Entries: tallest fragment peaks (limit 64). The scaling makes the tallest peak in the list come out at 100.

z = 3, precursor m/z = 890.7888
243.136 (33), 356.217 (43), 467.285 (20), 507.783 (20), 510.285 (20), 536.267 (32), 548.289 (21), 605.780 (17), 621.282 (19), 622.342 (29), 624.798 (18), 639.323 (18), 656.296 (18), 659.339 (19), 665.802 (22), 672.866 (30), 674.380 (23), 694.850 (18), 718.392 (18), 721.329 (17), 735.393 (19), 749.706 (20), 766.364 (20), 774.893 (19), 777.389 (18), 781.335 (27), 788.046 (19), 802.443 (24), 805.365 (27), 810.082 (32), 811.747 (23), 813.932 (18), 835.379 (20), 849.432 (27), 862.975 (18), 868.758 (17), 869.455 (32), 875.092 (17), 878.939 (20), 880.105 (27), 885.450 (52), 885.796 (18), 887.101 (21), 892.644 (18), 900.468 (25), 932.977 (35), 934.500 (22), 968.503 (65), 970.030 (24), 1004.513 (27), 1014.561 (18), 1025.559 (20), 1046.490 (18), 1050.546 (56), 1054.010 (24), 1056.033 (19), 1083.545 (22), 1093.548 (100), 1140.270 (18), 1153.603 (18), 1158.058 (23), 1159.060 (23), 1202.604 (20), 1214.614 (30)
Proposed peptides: {"EILESYAQAEFFTKLPEVADEIK": "90%"}
Chemical formula: C123H188N26O40
Calculated mass: 2669.3476 Da
Mass error: -1.1 ppm
Matched intensity: 25%
Bond coverage: 7 of 22
Neutral mass: 2669.345 Da
Order not shown by the fragments: E1-I2, S5-Y6, Q8-L15, P16-E17, V18-K23
Ions assigned: y(6)+ (674.380), y(8)+ (900.468), y(16)++ (932.977), y(17)++ (968.503), y(19)++ (1093.548), y(20)++ (1158.058), y(21)++ (1214.614), y(21)+++ (810.082), b(2)+ (243.136), b(3)+ (356.217)

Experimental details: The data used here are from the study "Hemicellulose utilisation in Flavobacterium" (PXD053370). The sample was sourced from Flavobacterium sp. F52. Recorded for this sample: strain: DSM2064 (UW101); material: whole cells; medium: minimal A medium with glucose. Protein digestion was performed with trypsin. The peptides were measured on Orbitrap Fusion.